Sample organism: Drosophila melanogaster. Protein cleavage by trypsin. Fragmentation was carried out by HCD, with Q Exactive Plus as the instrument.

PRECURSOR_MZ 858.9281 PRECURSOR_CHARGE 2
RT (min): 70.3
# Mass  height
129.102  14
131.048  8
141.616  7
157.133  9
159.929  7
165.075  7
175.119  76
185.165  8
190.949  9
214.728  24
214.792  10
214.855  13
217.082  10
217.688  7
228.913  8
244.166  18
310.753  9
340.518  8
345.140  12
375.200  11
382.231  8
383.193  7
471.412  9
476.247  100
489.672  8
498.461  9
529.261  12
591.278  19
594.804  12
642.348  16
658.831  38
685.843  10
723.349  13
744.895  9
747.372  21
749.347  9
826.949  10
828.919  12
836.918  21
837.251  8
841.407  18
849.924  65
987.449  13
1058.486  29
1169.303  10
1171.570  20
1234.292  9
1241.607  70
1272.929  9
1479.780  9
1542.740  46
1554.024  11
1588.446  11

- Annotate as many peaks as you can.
  157.133 is a2, 175.119 is y1, 217.082 is SE internal, 244.166 is a3, 345.140 is SEQ internal, 375.200 is y3, 383.193 is b4-18, 476.247 is y4, 529.261 is b5, 591.278 is y5, 594.804 is y10^2, 642.348 is b6, 658.831 is y11^2, 723.349 is y12^2, 747.372 is y6, 849.924 is precursor-18^2, 987.449 is y8-17, 1058.486 is y9-17, 1171.570 is y10-17, 1241.607 is b11, 1542.740 is b14

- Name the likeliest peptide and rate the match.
  AISEQIAQERDTAER
Estimated confidence: near certain, 99%

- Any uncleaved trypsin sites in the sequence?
  Missed cleavage count: 1; located after R10.

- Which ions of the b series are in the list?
  b5, b6, b11 and b14.

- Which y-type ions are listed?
  y1, y3, y4, y5, y6, y10, y11 and y12.